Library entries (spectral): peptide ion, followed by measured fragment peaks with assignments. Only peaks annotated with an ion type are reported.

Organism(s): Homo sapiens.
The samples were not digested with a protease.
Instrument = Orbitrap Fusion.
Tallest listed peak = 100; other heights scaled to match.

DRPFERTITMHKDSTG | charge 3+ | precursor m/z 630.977
110.071	2	immonium H
177.087	1	y2
255.109	2	b2-NH3
272.135	2	b2
499.261	1	b8-H2O(2+)
507.240	3	y5
644.301	2	y6
1219.628	2	a10
1247.619	6	b10
1356.685	8	a11
1384.678	20	b11
1494.764	2	b12-H2O
1512.772	32	b12
1609.787	7	b13-H2O
1619.786	5	y14
1627.798	23	b13
1714.831	10	b14
1775.883	22	y15
1787.882	4	a15
1797.866	2	b15-H2O
1815.874	13	b15
1890.907	100	prec
Estimated confidence: 99%

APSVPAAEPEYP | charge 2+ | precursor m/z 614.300
116.070	100	y1
136.075	78	immonium Y
141.102	3	a2
169.097	7	b2
199.108	3	internal EP-CO
227.103	19	internal EP
238.119	3	b3-H2O
240.134	5	internal PAA
256.129	4	b3
279.134	31	y2
337.187	13	b4-H2O
355.197	4	b4
369.176	48	internal PAAE
390.167	9	y3-H2O
505.231	6	y4
523.288	5	b6
576.313	5	b7-H2O
594.328	5	b7
595.272	44	internal PAAEPE
705.360	21	b8-H2O
723.369	44	b8
758.334	7	y7-H2O
949.464	79	b10
Estimated confidence: 99%